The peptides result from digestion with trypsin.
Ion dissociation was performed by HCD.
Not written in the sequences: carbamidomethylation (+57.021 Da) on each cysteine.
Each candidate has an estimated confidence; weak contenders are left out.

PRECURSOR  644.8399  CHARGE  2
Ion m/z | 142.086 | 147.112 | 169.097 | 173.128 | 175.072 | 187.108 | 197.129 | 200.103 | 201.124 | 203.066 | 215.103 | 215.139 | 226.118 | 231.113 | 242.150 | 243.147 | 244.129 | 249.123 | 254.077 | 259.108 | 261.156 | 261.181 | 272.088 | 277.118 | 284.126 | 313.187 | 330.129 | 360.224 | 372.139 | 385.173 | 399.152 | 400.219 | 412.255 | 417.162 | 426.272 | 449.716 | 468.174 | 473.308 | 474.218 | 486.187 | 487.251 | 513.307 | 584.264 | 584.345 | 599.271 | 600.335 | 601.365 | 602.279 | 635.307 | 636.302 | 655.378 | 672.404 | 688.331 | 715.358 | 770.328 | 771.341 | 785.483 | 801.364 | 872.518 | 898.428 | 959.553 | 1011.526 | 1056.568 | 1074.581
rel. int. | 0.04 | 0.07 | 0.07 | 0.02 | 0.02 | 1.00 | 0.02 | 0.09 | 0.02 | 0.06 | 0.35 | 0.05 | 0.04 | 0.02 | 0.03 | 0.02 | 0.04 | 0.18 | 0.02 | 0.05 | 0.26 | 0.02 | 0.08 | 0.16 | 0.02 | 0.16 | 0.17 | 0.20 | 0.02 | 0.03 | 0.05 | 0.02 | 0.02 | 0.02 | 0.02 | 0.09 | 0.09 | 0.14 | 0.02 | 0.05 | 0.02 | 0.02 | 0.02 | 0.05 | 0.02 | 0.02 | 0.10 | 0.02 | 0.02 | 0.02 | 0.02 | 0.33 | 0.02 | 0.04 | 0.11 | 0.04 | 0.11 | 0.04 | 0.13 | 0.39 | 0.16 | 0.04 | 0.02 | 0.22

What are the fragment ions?
* 187.11 = a2
* 215.10 = b2
* 672.40 = y6
* 261.16 = y2
* 1074.58 = y10
* 360.22 = y3
* 330.13 = b3
* 313.19 = int(IAQ)
* 959.55 = y9
* 473.31 = y4
* 872.52 = y8
* 785.48 = y7
* 601.37 = y5
* 200.10 = int(AQ)
* 147.11 = y1
* 203.07 = int(DS)
* 486.19 = b5-H2O
* 584.35 = y5-NH3
* 399.15 = b4-H2O
* 244.13 = y2-NH3
* 242.15 = int(QI)
* 400.22 = int(SIAQ)
* 1056.57 = y10-H2O
* 175.07 = int(SS)
* 417.16 = b4
* 599.27 = b6-H2O
* 173.13 = int(SI-CO)
* 243.15 = y2-H2O
* 412.26 = int(AQIV)
* 201.12 = int(SI)
* 655.38 = y6-NH3
* 426.27 = int(IAQI)

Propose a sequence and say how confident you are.
DVDSSIAQIVNK, secure

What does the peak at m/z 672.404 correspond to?
The identity of the m/z 672.404 peak is y6: the last 6 residues (AQIVNK), charge 1+.

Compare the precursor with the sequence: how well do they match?
Calculated m/z: 644.8408; error: -1.4 ppm.